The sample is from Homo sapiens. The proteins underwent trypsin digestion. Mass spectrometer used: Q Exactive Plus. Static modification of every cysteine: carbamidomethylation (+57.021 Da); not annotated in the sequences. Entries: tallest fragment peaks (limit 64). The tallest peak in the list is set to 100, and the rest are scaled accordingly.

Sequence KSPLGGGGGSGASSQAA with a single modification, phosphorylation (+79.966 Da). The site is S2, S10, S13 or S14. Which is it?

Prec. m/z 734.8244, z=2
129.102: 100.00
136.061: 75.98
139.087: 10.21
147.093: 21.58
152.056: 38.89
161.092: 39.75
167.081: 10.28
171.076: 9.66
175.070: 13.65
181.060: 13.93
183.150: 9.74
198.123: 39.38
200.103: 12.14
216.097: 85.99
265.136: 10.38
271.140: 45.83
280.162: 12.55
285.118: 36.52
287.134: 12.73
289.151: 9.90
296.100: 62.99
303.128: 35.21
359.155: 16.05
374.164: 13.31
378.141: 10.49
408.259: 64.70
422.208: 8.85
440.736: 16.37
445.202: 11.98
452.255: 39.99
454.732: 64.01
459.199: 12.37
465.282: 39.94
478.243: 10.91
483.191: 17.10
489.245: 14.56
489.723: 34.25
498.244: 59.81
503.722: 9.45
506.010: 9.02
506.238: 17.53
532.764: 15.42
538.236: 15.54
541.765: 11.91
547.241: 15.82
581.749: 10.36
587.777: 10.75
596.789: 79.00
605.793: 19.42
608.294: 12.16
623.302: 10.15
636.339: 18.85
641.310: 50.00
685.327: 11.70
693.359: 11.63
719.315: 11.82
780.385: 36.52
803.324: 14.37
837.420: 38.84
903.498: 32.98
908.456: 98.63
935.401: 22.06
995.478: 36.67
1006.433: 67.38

Fits S2, not S10: b2 at 296.100 and b4 at 506.238. Looking at b2 at 296.100, b11 at 935.401 and b12 at 1006.433, the match is with S2, not with S13. b2 at 296.100, b11 at 935.401 and b12 at 1006.433 can be matched with the modification on S2, but not with it on S14. The site turns out to be S2: KS(+79.97)PLGGGGGSGASSQAA.

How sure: 99%
Fragment matches: 161.092 is y2, 175.070 is internal SS, 198.123 is b2-H3PO4, 200.103 is internal QA, 216.097 is internal SQ, 271.140 is y3-H2O, 285.118 is internal SSQ-H2O, 287.134 is internal SQA, 289.151 is y3, 296.100 is b2, 303.128 is internal SSQ, 359.155 is y4-NH3, 374.164 is internal ASSQ, 378.141 is internal S(+79.97)PL, 408.259 is b4-H3PO4, 445.202 is y5-H2O, 454.732 is b12-H3PO4²⁺, 459.199 is b11-H2O²⁺, 465.282 is b5-H3PO4, 478.243 is a4, 498.244 is b13-H3PO4²⁺, 503.722 is b12²⁺, 506.238 is b4, 538.236 is b13-H2O²⁺, 541.765 is b14-H3PO4²⁺, 547.241 is b13²⁺, 581.749 is b14-H2O²⁺, 605.793 is b15-H3PO4²⁺, 641.310 is b16-H3PO4²⁺, 837.420 is b11-H3PO4, 908.456 is b12-H3PO4, 935.401 is b11, 1006.433 is b12